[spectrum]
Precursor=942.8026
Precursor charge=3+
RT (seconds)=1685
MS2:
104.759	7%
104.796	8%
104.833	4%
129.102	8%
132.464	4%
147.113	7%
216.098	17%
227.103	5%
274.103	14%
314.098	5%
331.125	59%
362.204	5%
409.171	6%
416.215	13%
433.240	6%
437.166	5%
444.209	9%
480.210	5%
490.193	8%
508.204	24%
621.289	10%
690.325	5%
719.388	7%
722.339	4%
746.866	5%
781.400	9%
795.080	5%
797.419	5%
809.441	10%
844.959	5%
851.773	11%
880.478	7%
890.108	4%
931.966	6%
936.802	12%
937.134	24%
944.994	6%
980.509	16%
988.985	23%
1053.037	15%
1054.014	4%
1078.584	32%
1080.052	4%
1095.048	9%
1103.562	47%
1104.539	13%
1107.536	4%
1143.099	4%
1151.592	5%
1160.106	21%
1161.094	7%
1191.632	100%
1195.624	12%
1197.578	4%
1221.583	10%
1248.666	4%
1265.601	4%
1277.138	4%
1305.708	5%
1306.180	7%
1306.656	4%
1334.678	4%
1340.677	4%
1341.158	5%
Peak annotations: 147.113 -> y1 | 362.204 -> y3 | 433.240 -> y4 | 1107.536 -> y10 | 1221.583 -> y11 | 1334.678 -> y12 | 781.400 -> y14^2 | 931.966 -> y17^2 | 988.985 -> y18^2 | 1053.037 -> y19^2 | 1103.562 -> y20^2 | 1160.106 -> y21^2 | 1195.624 -> y22^2 | 1277.138 -> y23^2 | 851.773 -> y23^3 | 890.108 -> y24^3 | 274.103 -> b3 | 437.166 -> b4 | 508.204 -> b5 | 621.289 -> b6 | 722.339 -> b7 | 1265.601 -> b12 | 690.325 -> b13^2 | 746.866 -> b14^2 | 1197.578 -> b22^2 | 129.102 -> y1-H2O | 416.215 -> y4-NH3 | 1095.048 -> y20-NH3^2 | 1151.592 -> y21-NH3^2 | 490.193 -> b5-H2O | 409.171 -> a4 | 480.210 -> a5 | 936.802 -> precursor-H2O^3 | 937.134 -> precursor-NH3^3 | 216.098 -> internal-TN
Best hit: TGDYAITKNSVDNLLNSTNRSEASQK, 0.99
Mods: none | Elemental formula: C116H192N36O46 | Error: +2.4 ppm | Matched intensity: 51% | Bond coverage: 16 of 25 | Observed mass: 2825.386 Da | Order not shown by the fragments: T1-G2, S10-D12, S17-E22, S24-Q25

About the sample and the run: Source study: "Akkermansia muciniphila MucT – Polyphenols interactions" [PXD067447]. The sample was obtained from Akkermansia muciniphila ATCC BAA-835. The sample: strain: MucT (ATCC BAA-835); material: cells; medium: basal medium; treatment: vehicle control; time: 12 h. Enzyme: trypsin. MS instrument: Orbitrap Exploris 480 | fragmentation: HCD.